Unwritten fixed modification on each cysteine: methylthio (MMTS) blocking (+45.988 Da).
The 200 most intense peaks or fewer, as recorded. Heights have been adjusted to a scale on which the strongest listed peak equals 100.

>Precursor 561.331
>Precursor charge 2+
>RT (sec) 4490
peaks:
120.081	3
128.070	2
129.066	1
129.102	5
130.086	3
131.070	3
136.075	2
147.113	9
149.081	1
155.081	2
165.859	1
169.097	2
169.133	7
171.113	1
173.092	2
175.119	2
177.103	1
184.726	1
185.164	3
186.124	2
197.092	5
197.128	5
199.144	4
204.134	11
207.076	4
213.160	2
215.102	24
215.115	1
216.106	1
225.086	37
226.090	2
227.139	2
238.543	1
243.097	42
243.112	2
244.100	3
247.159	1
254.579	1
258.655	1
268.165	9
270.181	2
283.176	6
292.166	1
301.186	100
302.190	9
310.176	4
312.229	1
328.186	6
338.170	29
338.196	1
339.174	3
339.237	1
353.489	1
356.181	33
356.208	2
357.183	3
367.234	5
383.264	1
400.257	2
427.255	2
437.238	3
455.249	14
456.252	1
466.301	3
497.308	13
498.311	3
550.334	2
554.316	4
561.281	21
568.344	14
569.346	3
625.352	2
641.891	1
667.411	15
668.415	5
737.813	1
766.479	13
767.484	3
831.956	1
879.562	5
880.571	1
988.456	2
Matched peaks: y1+ at 147.113 | y2+ at 204.134 | y3+ at 301.186 | y4+ at 400.257 | y5+ at 497.308 | y6+ at 568.344 | y7+ at 667.411 | y8+ at 766.479 | y9+ at 879.562 | b2+ at 243.097 | b3+ at 356.181 | b4+ at 455.249 | b5+ at 554.316 | b6+ at 625.352 | y1-H2O+ at 129.102 | y1-NH3+ at 130.086 | y2-H2O+ at 186.124 | y3-H2O+ at 283.176 | b2-H2O+ at 225.086 | b3-H2O+ at 338.170 | b4-H2O+ at 437.238 | a1+ at 128.070 | a2+ at 215.102 | a3+ at 328.186 | a4+ at 427.255 | PG internal at 155.081 | AP internal at 169.097 | PV-CO internal at 169.133 | VA internal at 171.113 | LV-CO internal at 185.164 | PV internal at 197.128 | VV internal at 199.144 | LV internal at 213.160 | VAP internal at 268.165 | VVA internal at 270.181 | LVV internal at 312.229 | VVAP internal at 367.234 | LVVA internal at 383.264 | a2+ isotope at 216.106 | b2-H2O+ isotope at 226.090 | b2+ isotope at 244.100 | y3+ isotope at 302.190 | b3-H2O+ isotope at 339.174 | b3+ isotope at 357.183 | b4+ isotope at 456.252 | y5+ isotope at 498.311 | y6+ isotope at 569.346 | y7+ isotope at 668.415 | y8+ isotope at 767.484 | y9+ isotope at 880.571
Sequence: [Delta:H(2)C(2)]-ESLVVAPVPGK
ID confidence: highly likely, 90%
PTMs: an acetaldehyde adduct on the N-terminus | Calculated mass: 1120.6492 Da | Explained intensity: 86% | Cleavages seen: 9 of 10 | Order taken from the database: E1-S2

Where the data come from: Sample origin: Marchantia polymorpha. The digesting enzyme was trypsin. Instrument: Orbitrap Exploris 480 (fragmentation by HCD).